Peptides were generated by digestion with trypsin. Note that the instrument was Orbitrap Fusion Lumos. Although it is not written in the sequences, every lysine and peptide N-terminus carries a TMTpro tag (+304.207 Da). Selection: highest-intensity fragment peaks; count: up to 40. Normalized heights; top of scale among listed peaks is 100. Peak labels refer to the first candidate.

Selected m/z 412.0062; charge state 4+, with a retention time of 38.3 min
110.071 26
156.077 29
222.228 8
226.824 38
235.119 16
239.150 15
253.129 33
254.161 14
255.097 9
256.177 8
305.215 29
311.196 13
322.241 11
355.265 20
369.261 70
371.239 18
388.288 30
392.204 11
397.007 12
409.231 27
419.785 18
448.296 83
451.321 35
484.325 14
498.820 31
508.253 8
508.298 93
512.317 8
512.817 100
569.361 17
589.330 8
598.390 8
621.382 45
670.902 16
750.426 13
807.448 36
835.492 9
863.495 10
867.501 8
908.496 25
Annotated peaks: 512.817 is b4++; 508.298 is y4; 448.296 is b3++; 369.261 is b1++; 621.382 is y5; 807.448 is y7; 253.129 is y2; 305.215 is intact tag; 156.077 is y1; 409.231 is y3; 110.071 is imm(H); 908.496 is y8; 419.785 is b2++; 569.361 is b5++; 235.119 is y2-H2O; 254.161 is RP internal; 311.196 is y5++; 750.426 is y6; 392.204 is y3-NH3; 256.177 is VR internal
Ranking:
1. KTGELVRPH [99%]
Mods: only the fixed ones | Chemical formula: C61[13C]14H127N17[15N]4O19 | Monoisotopic mass: 1643.9968 Da | Precursor mass error: -0.7 ppm | Intensity explained: 69% | Cleavages seen: 8 of 8 | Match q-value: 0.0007 | Protein match: Large ribosomal subunit protein bL32 (rpmF, Q6MLJ4) | Neutral mass: 1643.996 Da | Order not fixed by the main ion series: none